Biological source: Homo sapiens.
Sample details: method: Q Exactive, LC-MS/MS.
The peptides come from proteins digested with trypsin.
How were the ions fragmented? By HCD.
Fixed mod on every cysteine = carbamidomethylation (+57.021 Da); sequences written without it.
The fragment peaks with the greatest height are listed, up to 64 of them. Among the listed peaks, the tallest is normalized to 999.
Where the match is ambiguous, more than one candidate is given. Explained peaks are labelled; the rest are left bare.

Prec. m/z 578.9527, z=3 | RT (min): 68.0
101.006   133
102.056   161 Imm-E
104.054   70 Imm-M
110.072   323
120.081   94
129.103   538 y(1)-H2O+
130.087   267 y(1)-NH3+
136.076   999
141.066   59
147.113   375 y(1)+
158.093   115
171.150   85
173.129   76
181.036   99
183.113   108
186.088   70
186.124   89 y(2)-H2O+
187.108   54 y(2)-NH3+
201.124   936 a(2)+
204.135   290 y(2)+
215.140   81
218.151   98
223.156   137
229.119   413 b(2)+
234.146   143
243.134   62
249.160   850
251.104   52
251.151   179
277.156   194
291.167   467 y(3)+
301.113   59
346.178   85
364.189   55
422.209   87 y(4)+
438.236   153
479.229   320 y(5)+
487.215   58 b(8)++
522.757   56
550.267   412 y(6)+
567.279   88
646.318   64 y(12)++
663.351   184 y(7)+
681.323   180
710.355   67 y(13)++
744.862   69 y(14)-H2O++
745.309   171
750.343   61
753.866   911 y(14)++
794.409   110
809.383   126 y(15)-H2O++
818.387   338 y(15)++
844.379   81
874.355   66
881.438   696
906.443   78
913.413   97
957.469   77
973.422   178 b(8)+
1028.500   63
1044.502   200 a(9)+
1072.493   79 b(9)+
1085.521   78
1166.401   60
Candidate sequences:
  VESQEREDVLAGMSGK (prob. 99%)
Elemental formula: C70H119N21O28S | Monoisotopic mass: 1733.8254 Da | Cleavages seen: 12 of 15 | Taxon: Homo sapiens | Measured neutral mass: 1733.836 Da